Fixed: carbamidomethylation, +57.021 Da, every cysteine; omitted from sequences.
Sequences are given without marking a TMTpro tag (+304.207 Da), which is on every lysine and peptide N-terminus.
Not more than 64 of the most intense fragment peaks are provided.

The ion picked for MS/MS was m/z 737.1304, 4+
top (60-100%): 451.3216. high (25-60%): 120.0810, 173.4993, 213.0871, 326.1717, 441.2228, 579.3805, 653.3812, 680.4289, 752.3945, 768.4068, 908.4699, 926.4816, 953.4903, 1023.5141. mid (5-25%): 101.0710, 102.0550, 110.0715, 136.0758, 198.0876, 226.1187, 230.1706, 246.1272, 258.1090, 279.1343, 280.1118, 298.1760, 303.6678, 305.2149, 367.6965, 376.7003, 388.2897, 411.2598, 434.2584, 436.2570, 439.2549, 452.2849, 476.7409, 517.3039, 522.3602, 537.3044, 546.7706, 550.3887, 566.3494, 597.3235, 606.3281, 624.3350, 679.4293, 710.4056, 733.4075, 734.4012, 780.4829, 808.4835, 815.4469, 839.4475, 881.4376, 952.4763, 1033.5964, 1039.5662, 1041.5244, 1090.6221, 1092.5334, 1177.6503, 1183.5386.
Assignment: MTSQEAACFPDIISGPQQTQK
P(correct): 99%
Elemental formula: C114[13C]14H207N29[15N]4O41S2; Precursor error: +0.2 ppm; Share of listed intensity explained: 46%; Bond coverage: 15 of 20; From protein: Lysine-specific histone demethylase 1A (Kdm1a, Q6ZQ88); Protein positions: 189-209; Species: Mus musculus
Annotated peaks: y1 (451.3216) | y2 (579.3805) | y3 (680.4289) | y4 (808.4835) | y6 (1033.5964) | y6++ (517.3039) | y7 (1090.6221) | y8 (1177.6503) | b1 (436.2570) | b2 (537.3044) | b3 (624.3350) | b4 (752.3945) | b5 (881.4376) | b6 (952.4763) | b7 (1023.5141) | b8 (1183.5386) | y14-NH3++ (953.4903) | b3-H2O (606.3281) | int PDI (326.1717) | int PDII (439.2549) | Imm-Q (101.0710) | Imm-E (102.0550) | Imm-F (120.0810) | whole tag (305.2149)
Probable co-eluting peptide: EYLESLQCLDSDK (3+, m/z 736.72): y2 (566.3494) | b2 (597.3235) | y3 (653.3812) | b3 (710.4056) | y4 (768.4068) | b4 (839.4475) | b5 (926.4816) | b6 (1039.5662) | y6 (1041.5244)

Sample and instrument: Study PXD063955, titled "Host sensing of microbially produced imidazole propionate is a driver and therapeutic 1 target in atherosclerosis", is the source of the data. The specimen is from Mus musculus. Protein digestion was performed with trypsin. Precursors were fragmented using HCD; instrument: Orbitrap Fusion.